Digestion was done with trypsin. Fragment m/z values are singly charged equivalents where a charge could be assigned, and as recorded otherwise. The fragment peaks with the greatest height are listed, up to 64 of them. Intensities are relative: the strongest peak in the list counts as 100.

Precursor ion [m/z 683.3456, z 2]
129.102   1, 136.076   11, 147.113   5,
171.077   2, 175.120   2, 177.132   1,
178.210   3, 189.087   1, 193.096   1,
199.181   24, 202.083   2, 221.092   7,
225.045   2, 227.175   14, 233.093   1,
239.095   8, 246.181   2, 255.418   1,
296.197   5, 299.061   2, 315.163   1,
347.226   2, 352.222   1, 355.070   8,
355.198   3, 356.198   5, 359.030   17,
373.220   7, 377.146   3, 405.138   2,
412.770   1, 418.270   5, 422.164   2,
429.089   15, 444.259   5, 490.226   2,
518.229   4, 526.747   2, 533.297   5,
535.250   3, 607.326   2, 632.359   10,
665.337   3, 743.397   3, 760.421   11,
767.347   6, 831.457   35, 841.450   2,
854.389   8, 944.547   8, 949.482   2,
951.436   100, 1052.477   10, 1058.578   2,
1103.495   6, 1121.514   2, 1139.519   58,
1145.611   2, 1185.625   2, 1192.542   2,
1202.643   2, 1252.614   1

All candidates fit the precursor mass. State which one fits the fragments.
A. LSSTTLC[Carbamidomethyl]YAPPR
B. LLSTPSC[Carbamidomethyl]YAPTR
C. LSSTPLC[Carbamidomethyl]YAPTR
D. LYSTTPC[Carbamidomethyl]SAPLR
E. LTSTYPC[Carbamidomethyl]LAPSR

Answer: B

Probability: 0.99
Interpreted peaks: {"136.076": "Imm-Y", "171.077": "internal-ST-18", "175.120": "y1", "189.087": "internal-ST", "199.181": "a2", "227.175": "b2", "296.197": "b3-18", "356.198": "y3-17", "373.220": "y3", "444.259": "y4", "518.229": "y9-17(2+)", "526.747": "y9(2+)", "607.326": "y5", "767.347": "y6", "854.389": "y7", "951.436": "y8", "1052.477": "y9", "1121.514": "y10-18", "1139.519": "y10", "1252.614": "y11"}